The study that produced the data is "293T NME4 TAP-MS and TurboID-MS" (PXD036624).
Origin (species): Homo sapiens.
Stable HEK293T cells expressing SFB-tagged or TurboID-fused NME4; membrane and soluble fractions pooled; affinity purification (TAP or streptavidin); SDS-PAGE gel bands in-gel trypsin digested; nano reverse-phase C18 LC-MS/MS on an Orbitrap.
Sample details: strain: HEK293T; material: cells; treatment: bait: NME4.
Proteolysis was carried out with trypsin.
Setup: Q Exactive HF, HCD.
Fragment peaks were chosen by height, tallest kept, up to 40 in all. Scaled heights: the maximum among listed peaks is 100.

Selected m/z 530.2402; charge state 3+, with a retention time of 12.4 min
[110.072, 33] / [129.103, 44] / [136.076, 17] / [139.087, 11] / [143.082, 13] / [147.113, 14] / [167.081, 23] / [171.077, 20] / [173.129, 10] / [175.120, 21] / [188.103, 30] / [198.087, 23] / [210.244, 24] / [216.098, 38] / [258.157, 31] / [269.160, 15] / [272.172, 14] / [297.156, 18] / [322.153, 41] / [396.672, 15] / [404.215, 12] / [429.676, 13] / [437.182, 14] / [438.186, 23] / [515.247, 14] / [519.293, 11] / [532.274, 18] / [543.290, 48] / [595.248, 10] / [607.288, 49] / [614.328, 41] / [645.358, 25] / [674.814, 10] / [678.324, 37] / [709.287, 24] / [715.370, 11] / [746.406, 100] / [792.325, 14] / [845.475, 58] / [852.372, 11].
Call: (ac)-AAHSEGNTTAGLDM(ox)R (prob. 0.50); or none of these (prob. 0.50)
Identified fragments: 110.072: imm H; 167.081: b2-H2O; 175.120: y1; 258.157: y2-CH4SO; 322.153: b3; 396.672: b8-H2O++; 437.182: y3; 543.290: y5-CH4SO; 595.248: b6; 607.288: y5; 614.328: y6-CH4SO; 678.324: y6; 709.287: b7; 715.370: y7-CH4SO; 792.325: b8-H2O